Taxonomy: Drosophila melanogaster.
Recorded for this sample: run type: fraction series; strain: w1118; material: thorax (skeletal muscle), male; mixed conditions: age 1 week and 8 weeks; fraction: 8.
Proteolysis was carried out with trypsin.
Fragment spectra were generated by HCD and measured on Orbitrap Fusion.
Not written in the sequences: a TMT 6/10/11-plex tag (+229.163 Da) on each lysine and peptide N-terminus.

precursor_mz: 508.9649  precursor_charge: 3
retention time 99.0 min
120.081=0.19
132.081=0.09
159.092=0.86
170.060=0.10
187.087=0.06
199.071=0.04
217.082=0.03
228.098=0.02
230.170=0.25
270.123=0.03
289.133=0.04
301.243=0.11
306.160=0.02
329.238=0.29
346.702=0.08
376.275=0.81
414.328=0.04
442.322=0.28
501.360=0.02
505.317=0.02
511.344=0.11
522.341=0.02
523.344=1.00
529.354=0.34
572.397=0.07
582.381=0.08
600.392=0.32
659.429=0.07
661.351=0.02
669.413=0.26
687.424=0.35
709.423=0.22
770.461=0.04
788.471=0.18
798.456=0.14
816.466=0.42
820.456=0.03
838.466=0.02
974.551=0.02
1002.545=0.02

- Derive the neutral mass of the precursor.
  1523.873 Da = 3 × (m/z − 1.00728).

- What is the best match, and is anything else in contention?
  - VISASEWFK - confident

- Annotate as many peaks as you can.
  120.081: Imm-F
159.092: Imm-W
199.071: int SE-H2O
217.082: int SE
230.170: cleaved tag
301.243: a1
329.238: b1
346.702: y3-NH3²⁺
376.275: y1
414.328: a2
442.322: b2
501.360: a3
511.344: b3-H2O
523.344: y2
529.354: b3
572.397: a4
582.381: b4-H2O
600.392: b4
659.429: a5
669.413: b5-H2O
687.424: b5
709.423: y3
788.471: a6
798.456: b6-H2O
816.466: b6
820.456: y4-H2O
838.466: y4
974.551: a7
1002.545: b7